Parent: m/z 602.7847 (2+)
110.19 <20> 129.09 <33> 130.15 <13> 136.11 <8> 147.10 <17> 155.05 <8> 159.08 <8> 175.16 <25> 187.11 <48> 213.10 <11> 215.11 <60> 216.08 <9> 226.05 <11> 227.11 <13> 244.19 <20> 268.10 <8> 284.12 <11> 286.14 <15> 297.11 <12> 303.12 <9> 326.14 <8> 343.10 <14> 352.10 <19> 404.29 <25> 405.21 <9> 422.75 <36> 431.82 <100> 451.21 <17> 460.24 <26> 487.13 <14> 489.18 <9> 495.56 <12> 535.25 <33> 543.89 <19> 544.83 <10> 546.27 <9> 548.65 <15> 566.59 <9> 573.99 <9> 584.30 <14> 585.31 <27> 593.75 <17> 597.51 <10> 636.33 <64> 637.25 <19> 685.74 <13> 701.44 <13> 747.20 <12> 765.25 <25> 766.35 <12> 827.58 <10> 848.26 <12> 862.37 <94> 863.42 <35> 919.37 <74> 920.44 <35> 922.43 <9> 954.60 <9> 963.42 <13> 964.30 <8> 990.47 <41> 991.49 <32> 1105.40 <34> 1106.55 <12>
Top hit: VDAGPETMTQR
Estimated confidence: 99%
Other possibilities: none close
Mods: none; Bonds covered: 10 of 10; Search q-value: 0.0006; Protein's organism: Homo sapiens; Precursor neutral mass: 1203.555 Da
Peak annotations: 175.16 = y(1), 187.11 = a(2), 215.11 = b(2), 268.10 = b(3)-H2O, 286.14 = b(3), 303.12 = y(2), 343.10 = b(4), 404.29 = y(3), 405.21 = y(3) iso1, 431.82 = y(7)^2, 460.24 = y(8)^2, 535.25 = y(4), 593.75 = parent-H2O^2, 636.33 = y(5), 637.25 = y(5) iso1, 765.25 = y(6), 766.35 = y(6) iso1, 862.37 = y(7), 863.42 = y(7) iso1, 919.37 = y(8), 920.44 = y(8) iso1, 990.47 = y(9), 991.49 = y(9) iso1, 1105.40 = y(10), 1106.55 = y(10) iso1

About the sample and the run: Derived from Homo sapiens. Conditions of this sample: material: skeletal muscle biopsy; clinical group: healthy (no neuromuscular disorder); extract: whole tissue protein lysate, tryptic digest. Proteins were subjected to digestion with trypsin. Which instrument and fragmentation? Orbitrap Fusion Lumos and HCD. Fragment tolerance: 0.5 m/z.